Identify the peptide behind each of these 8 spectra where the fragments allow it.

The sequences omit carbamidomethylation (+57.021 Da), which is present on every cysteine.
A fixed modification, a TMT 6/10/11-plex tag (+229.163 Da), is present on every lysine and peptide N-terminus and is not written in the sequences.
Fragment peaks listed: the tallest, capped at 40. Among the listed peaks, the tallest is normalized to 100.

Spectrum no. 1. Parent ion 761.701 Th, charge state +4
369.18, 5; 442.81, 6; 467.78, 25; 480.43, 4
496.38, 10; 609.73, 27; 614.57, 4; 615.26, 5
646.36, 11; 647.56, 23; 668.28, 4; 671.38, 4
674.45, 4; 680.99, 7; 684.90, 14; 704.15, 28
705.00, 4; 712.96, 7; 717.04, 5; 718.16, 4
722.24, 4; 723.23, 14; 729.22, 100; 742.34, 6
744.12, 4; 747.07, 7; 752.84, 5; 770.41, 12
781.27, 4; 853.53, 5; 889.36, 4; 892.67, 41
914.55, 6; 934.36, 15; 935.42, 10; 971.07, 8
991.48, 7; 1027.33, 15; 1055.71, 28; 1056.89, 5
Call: no confident match

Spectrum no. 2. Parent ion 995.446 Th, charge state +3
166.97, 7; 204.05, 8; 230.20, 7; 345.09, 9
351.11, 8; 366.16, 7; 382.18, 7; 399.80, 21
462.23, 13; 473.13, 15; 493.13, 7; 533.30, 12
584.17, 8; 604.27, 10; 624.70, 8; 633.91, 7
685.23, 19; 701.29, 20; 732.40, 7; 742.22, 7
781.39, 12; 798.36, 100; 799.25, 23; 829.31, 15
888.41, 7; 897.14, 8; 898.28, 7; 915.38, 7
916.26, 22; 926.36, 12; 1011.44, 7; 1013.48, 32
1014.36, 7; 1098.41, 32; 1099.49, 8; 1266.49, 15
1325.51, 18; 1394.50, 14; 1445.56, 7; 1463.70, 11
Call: DQPDGSSLS[Phospho]PAQS[Phospho]PSQSQPPAASSLR (confidence 80%) or DQPDGSSLS[Phospho]PAQSPS[Phospho]QSQPPAASSLR (confidence 10%) or another sequence or form (confidence 10%)
The site of the modification is ambiguous.
Annotated peaks, assuming the first: 462.23 [y4] | 533.30 [y5] | 604.27 [y6] | 701.29 [y7] | 351.11 [y7++] | 798.36 [y8] | 399.80 [y8++] | 926.36 [y9] | 1013.48 [y10] | 1325.51 [y13] | 345.09 [b1] | 473.13 [b2] | 685.23 [b4] | 742.22 [b5] | 829.31 [b6] | 916.26 [b7] | 1011.44 [b8-H2O] | 1098.41 [b9-H3PO4] | 1266.49 [b11-H3PO4] | 633.91 [b11-H3PO4++] | 1394.50 [b12-H3PO4] | 888.41 [a7] | 781.39 [b13-H3PO4++ or y8-NH3] | 799.25 [y8 isotope] | 1014.36 [y10 isotope] | 1099.49 [b9-H3PO4 isotope]

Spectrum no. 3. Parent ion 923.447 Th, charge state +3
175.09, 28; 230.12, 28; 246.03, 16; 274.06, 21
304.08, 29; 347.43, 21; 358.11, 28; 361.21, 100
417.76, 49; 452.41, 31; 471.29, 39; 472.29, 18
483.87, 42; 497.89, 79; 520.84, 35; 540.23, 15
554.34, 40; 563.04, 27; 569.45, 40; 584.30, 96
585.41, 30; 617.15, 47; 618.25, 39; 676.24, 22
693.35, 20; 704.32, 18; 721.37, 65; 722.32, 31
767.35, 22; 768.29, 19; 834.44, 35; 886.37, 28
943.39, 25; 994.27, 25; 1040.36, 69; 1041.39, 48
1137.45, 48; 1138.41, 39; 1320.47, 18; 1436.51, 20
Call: QLLHLCLQDGGS[Phospho]PPGPGDLAEER (confidence 99%)
Annotated peaks: 175.09 [y1] | 304.08 [y2] | 617.15 [y5] | 886.37 [y8] | 943.39 [y9] | 1040.36 [y10] | 520.84 [y10++] | 1137.45 [y11] | 569.45 [y11++] | 358.11 [b1] | 471.29 [b2] | 584.30 [b3] | 721.37 [b4] | 361.21 [b4++] | 834.44 [b5] | 417.76 [b5++] | 497.89 [b6++] | 554.34 [b7++] | 676.24 [b9++] | 1320.47 [y14-H3PO4] | 693.35 [a4] | 704.32 [b4-NH3 or b10++] | 767.35 [y15++ or b12-H3PO4++] | 585.41 [b3 isotope] | 722.32 [b4 isotope] | 1041.39 [y10 isotope] | 1138.41 [y11 isotope]

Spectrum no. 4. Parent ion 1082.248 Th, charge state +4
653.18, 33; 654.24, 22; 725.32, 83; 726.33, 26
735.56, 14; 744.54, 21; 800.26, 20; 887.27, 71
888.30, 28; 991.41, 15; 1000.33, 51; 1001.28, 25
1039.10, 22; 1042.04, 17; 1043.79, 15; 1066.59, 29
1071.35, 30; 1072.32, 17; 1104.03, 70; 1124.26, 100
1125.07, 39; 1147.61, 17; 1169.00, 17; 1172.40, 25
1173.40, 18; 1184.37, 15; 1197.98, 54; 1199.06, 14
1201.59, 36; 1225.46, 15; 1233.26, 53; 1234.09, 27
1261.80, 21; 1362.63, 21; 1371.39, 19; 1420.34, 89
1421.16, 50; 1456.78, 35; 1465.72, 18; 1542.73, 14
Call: unassigned

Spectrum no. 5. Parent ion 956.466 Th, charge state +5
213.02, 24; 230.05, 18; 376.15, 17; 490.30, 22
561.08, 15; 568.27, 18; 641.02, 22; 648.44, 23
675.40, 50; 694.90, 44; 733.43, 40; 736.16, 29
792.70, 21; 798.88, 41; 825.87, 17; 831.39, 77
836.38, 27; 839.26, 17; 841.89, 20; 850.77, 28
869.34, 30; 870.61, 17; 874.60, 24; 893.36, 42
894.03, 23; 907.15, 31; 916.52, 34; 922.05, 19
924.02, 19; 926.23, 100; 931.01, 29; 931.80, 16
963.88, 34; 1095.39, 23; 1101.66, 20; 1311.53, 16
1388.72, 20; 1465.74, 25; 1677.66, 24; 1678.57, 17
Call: no peptide assigned

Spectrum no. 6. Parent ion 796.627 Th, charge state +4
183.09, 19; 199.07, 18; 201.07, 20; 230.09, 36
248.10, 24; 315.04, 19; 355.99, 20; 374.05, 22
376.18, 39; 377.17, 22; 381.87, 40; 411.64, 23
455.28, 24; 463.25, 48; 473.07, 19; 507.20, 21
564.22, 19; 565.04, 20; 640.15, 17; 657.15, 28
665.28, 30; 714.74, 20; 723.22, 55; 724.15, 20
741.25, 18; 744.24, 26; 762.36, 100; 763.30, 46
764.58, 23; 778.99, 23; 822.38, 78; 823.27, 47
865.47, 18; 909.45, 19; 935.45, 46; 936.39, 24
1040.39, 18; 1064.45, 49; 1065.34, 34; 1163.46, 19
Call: no confident match

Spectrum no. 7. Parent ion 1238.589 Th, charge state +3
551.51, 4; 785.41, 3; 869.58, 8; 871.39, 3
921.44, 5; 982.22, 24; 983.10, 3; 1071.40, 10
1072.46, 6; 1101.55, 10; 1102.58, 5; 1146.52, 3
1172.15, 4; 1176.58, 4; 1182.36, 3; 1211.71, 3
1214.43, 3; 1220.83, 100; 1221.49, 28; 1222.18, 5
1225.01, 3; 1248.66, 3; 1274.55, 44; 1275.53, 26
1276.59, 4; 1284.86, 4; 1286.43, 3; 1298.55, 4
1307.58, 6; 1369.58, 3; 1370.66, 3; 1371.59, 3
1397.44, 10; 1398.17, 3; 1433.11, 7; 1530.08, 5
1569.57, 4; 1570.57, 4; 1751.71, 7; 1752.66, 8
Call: unidentified

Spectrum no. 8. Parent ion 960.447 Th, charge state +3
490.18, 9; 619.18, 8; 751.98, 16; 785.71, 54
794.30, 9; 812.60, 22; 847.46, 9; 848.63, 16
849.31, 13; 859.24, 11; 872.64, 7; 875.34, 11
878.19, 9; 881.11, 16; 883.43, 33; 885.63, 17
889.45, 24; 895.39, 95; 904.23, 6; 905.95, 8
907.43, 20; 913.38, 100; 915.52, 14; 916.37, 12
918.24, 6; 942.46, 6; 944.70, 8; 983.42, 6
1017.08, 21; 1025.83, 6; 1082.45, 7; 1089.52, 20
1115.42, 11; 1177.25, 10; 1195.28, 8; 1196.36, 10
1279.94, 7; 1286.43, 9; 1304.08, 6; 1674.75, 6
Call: none found

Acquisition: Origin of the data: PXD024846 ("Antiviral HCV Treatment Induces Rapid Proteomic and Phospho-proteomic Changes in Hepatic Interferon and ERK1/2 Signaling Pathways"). The biological material was derived from Homo sapiens. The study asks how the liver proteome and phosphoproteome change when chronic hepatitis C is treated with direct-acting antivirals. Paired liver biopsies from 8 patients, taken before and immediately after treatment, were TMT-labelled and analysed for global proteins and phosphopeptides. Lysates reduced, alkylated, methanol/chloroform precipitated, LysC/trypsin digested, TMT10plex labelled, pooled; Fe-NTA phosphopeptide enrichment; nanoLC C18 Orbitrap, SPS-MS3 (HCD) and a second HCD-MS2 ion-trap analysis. For these measurements the instrument was Orbitrap Fusion. MS2 resolution: low (0.5 m/z tolerance).